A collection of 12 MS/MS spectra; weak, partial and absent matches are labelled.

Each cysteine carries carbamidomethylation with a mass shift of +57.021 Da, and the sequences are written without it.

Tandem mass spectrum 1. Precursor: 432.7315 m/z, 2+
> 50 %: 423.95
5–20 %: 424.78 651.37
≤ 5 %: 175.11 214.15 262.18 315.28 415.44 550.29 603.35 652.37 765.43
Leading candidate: VLENFSR
Assignment confidence: low, 40%
Runners-up: VADFGLSR (low, 40%)
Another sequence also explains some of the peaks.
Assignments, assuming the first: y1 (175.11); y2 (262.18); precursor-H2O++ (423.95); b5 (603.35); y6 (765.43)

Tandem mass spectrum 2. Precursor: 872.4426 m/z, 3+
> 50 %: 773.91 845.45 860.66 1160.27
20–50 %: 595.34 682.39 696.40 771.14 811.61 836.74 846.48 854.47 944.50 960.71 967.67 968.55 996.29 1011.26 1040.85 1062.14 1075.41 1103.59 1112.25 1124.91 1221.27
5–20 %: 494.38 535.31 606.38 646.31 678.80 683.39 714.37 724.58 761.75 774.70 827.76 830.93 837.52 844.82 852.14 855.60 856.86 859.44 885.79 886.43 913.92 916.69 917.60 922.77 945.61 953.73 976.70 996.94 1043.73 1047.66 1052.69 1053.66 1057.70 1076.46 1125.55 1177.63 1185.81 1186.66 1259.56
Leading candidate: not identified

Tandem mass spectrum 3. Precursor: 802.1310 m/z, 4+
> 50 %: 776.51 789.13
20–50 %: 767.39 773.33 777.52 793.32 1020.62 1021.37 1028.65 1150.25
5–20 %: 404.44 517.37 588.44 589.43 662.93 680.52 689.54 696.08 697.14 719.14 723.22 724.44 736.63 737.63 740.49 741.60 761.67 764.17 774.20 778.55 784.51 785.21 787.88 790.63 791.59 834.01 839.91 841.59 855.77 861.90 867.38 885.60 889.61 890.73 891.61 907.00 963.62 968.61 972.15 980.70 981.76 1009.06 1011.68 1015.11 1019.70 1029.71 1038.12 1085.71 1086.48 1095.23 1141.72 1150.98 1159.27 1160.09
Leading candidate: ETDNMESDANHNKLTEMINELSTALTGVK
Assignment confidence: high, 90%
Molecular formula: C131H217N37O52S2
Error: +1.1 ppm
Bonds covered: 8 of 28
Assignments: y4 (404.44); y5 (517.37); y6 (588.44); y6 M+1 (589.43); y7 (689.54); b20+++ (773.33); y8 (776.51); y8 M+1 (777.52); b22+++ (839.91); y9 (889.61); y9 M+1 (890.73); b17-H2O++ (972.15); y18++ (981.76); b28+++ (1020.62); b18-H2O++ (1028.65); b19-H2O++ (1085.71); b20-H2O++ (1150.25); b20++ (1159.27)

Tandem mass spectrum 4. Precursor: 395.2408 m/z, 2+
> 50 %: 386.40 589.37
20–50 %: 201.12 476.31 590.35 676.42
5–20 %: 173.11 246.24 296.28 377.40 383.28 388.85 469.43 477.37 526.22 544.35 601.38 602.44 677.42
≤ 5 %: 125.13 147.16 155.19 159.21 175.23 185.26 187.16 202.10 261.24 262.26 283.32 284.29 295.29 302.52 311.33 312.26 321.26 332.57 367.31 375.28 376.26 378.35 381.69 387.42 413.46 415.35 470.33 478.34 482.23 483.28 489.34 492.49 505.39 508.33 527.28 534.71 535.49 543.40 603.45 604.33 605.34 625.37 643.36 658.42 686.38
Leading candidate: LSLTEVK
Assignment confidence: high, 95%
Molecular formula: C35H64N8O12
Error: +3.4 ppm
Bonds covered: 6 of 6
Assignments: a2 (173.11); b2 (201.12); y2 (246.24); b3-H2O (296.28); y3 (375.28); precursor-H2O++ (386.40); y4 (476.31); y4 M+1 (477.37); b5-H2O (526.22); b5-H2O M+1 (527.28); b5 (544.35); y5 (589.37); y5 M+1 (590.35); b6 (643.36); y6-H2O (658.42); y6 (676.42); y6 M+1 (677.42)

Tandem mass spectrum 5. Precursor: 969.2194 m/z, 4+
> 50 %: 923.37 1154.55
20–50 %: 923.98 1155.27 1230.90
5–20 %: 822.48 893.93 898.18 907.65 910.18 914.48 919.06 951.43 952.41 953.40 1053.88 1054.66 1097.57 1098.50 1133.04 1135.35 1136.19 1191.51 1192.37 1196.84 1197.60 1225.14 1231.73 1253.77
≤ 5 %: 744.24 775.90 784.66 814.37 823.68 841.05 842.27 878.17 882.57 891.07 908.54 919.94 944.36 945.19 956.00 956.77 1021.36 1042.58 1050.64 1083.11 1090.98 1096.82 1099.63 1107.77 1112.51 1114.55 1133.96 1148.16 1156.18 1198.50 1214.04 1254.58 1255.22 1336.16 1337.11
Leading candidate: not identified

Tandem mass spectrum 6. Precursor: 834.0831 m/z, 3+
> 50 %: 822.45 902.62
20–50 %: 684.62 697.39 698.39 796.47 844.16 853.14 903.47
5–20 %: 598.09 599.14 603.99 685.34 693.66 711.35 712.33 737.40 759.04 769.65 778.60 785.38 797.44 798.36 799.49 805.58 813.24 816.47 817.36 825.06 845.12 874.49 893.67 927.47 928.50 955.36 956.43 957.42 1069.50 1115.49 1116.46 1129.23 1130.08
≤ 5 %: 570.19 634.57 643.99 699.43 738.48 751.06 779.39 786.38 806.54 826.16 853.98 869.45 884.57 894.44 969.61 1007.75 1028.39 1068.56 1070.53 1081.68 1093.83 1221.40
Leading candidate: unidentified

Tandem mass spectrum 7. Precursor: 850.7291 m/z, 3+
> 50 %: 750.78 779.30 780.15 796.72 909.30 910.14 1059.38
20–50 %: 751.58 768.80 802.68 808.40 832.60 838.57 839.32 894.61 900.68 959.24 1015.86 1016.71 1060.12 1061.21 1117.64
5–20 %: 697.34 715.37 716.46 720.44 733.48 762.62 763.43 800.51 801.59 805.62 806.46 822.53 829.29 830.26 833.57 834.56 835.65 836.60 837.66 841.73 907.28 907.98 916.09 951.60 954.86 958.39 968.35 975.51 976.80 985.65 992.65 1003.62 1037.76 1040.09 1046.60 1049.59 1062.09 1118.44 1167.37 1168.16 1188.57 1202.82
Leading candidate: unassigned

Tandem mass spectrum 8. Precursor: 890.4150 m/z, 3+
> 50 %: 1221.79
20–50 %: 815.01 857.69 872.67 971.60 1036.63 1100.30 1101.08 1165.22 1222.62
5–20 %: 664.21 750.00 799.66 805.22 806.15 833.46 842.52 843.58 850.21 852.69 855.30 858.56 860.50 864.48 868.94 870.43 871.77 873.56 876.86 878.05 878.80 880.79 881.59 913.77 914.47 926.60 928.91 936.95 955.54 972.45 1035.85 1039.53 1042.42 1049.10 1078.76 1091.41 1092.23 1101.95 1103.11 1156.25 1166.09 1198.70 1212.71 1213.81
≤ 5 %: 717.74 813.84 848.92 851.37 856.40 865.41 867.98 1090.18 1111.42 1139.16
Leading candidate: no peptide assigned

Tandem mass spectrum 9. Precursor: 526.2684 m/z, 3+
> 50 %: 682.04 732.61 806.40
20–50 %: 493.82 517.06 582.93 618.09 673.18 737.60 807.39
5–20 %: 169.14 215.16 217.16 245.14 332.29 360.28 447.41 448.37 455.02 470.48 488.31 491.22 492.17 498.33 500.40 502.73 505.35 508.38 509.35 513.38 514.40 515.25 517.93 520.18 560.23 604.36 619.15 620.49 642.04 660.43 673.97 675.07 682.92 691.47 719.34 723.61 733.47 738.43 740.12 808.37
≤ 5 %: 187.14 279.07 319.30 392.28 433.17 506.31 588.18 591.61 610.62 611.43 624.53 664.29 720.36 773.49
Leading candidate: unknown

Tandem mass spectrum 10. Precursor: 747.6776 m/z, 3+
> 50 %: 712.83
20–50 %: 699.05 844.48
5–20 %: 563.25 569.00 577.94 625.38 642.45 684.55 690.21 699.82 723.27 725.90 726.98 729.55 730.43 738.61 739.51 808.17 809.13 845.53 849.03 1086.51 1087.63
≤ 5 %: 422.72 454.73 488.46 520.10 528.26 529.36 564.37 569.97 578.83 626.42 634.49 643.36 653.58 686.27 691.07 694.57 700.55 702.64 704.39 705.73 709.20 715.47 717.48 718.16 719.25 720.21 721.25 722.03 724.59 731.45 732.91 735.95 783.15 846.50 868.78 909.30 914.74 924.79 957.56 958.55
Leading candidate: no peptide assigned

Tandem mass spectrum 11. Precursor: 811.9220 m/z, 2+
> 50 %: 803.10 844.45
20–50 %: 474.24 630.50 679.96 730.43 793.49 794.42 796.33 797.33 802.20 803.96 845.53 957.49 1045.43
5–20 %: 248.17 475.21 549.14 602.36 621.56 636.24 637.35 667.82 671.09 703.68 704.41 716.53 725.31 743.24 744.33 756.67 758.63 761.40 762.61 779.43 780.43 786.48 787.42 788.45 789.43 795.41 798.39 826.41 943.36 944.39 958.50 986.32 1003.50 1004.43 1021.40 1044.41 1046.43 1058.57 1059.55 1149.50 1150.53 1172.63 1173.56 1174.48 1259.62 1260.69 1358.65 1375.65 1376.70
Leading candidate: no confident match

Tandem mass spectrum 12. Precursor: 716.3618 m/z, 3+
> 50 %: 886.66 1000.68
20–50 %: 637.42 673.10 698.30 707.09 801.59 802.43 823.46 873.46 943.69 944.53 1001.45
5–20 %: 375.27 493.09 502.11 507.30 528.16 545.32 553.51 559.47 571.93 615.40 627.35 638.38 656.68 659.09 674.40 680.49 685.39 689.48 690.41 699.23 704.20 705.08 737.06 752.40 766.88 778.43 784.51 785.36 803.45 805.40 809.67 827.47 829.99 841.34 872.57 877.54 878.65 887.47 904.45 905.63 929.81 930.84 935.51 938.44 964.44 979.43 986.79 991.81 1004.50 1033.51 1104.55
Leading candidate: LREMSPLWEMAQEGIDIK isolated at M+1
Assignment confidence: high, 90%
Molecular formula: C94H152N24O29S2
Bonds covered: 10 of 17
Assignments: y3 (375.27); b8++ (507.30); y5 (545.32); b9++ (571.93); b10++ (637.42); b11++ (673.10); y6 (674.40); b12++ (737.06); y7-H2O (784.51); b13++ (801.59); b7 (827.47); b14++ (829.99); y8 (873.46); b15-H2O++ (877.54); b15++ (886.66); b17++ (1000.68); y9 (1004.50)

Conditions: In terms of species, the sample is from Magallana gigas. The digesting enzyme was trypsin. Expect fragment mass errors of up to 0.5 m/z.